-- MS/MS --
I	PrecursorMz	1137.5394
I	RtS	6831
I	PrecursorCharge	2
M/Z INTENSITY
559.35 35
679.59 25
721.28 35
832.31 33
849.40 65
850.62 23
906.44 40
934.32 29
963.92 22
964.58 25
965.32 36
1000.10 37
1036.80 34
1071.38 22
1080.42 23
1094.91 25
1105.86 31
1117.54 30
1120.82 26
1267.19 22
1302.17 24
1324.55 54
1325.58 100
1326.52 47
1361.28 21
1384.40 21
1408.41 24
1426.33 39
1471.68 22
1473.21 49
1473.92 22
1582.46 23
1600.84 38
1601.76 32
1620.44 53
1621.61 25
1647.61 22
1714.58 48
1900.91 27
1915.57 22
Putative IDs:
#1 YNGILNQM[Oxidation]GMTADQYAQALR [probable]
#2 YNGILNQMGM[Oxidation]TADQYAQALR [outside chance]
PTMs: oxidation on M8
Elemental formula: C96H152N28O32S2
Precursor mass error: +3.2 ppm
Bond coverage: 6 of 19
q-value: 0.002
Organism: Escherichia coli
Precursor neutral mass: 2273.064 Da
Annotated peaks (top candidate):
849.40 y7
1324.55 y12
721.28 y6
964.58 y8
1408.41 b13-NH3
1915.57 b17
1471.68 y13

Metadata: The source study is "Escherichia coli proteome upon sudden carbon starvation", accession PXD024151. The analysed material came from Escherichia coli. Experimental condition: material: cells. The proteins had been digested by trypsin. Which instrument and fragmentation? LTQ Orbitrap Elite and CID. Fragments were measured at unit resolution, so match them within 0.5 m/z.